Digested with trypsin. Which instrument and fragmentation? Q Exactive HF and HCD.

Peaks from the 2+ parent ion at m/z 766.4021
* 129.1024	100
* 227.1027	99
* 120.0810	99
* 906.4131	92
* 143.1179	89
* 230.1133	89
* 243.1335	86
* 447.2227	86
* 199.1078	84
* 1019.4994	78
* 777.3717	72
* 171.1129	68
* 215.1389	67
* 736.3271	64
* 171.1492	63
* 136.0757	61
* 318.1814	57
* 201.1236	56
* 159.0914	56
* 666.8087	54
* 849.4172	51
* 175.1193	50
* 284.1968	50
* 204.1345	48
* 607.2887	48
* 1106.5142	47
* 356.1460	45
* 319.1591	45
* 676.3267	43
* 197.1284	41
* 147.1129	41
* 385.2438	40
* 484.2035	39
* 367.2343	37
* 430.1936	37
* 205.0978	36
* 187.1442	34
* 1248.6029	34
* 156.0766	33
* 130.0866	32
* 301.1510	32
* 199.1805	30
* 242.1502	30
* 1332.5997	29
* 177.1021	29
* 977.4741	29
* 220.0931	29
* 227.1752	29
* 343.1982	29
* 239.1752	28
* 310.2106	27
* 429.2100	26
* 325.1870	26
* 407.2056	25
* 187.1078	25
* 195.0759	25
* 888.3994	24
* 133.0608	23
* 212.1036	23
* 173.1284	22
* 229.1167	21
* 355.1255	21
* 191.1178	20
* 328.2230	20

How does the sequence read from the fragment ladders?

Precursor: m/z 766.4021; charge: 2+; neutral mass: 1530.790 Da.

With water plus a proton (19.018) as the starting point, the y ladder from the C-terminus reads:
y1 147.1129: +128.0951 = K
y2 204.1345: +57.0216 = G
y3 319.1591: +115.0246 = D
y4 447.2227: +128.0636 = Q
y6 676.3267: +229.1040 = a gap (could be Q + T, in either order)
y7 777.3717: +101.0450 = T
y8 906.4131: +129.0414 = E
y9 1019.4994: +113.0863 = L/I
y11 1248.6029: +229.1035 = a gap (could be Q + T, in either order)
From the last y ion to the whole peptide (MH+): 283.19 = a stretch that the mass alone does not identify

From the N-terminus, the b series, with one proton (1.007) as its origin:
b2 171.1129: +170.1056 = a gap (could be A + V, or G + L/I, in either order)
b3 284.1968: +113.0839 = L/I
b4 385.2438: +101.0470 = T

b 385.2438 plus y 1019.4994 differs from the neutral mass plus two protons by 128.06 = Q

Combined: [gap 170.1056]LTQLET[gap 229.1040]QDGK. These steps give only the mass of each gap. Any L could be I.

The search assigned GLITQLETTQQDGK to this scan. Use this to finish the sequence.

Gap 170.1056 -> GL (170.106)
Gap 229.1040 -> TQ (229.106)
Whole peptide: calculated 1530.789 Da, measured 1530.790.

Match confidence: secure
Assigned peaks:
129.10,y(1)-H2O+
130.09,y(1)-NH3+
143.12,a(2)+
147.11,y(1)+
171.11,b(2)+
187.11,y(2)-NH3+
204.13,y(2)+
284.20,b(3)+
301.15,y(3)-H2O+
310.21,internal LIT-H2O
319.16,y(3)+
325.19,internal ITQ-H2O
328.22,internal LIT
343.20,internal ITQ
367.23,b(4)-H2O+
385.24,b(4)+
429.21,y(4)-H2O+
430.19,y(4)-NH3+
447.22,y(4)+
676.33,y(6)+
777.37,y(7)+
888.40,y(8)-H2O+
906.41,y(8)+
1019.50,y(9)+
1248.60,y(11)+